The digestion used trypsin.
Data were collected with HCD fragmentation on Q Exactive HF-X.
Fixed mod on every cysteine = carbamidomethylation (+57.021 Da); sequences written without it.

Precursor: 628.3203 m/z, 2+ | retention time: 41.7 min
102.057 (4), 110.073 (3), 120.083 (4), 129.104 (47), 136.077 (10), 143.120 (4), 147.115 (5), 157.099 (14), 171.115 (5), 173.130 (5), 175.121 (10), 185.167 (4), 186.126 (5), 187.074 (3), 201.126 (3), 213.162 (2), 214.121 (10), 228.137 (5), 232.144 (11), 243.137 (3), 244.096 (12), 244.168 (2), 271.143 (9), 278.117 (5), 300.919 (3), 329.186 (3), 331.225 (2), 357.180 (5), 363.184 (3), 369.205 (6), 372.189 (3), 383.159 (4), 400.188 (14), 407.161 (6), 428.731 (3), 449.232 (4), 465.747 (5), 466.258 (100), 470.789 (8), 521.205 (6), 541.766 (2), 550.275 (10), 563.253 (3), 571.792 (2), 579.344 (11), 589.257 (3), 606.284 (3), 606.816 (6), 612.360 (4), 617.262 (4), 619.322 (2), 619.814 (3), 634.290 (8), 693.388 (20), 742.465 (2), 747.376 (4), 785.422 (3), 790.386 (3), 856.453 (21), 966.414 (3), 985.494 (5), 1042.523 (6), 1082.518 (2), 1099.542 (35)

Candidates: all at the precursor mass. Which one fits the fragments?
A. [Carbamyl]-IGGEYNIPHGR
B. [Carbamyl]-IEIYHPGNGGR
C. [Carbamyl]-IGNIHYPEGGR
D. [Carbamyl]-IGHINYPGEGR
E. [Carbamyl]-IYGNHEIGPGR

A, that is, [Carbamyl]-IGGEYNIPHGR. Matched b and y ions stand at 18 for A, 5 for B, 7 for C, 7 for D and 5 for E.

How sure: fairly high
Peak assignments: E immonium = 102.057; H immonium = 110.073; a(1) = 129.104; Y immonium = 136.077; b(1) = 157.099; y(1) = 175.121; a(2) = 186.126; internal-GE = 187.074; b(2) = 214.121; internal-NI = 228.137; y(2) = 232.144; internal-GGE = 244.096; b(3) = 271.143; internal-YN = 278.117; y(3) = 369.205; a(4) = 372.189; b(4) = 400.188; internal-EYN = 407.161; y(7)++ = 428.731; y(4)-NH3 = 449.232; y(4) = 466.258; y(10)-NH3++ = 541.766; y(10)++ = 550.275; b(5) = 563.253; y(5) = 579.344; y(6) = 693.388; b(7) = 790.386; y(7) = 856.453; y(8) = 985.494; y(9) = 1042.523; y(10)-NH3 = 1082.518; y(10) = 1099.542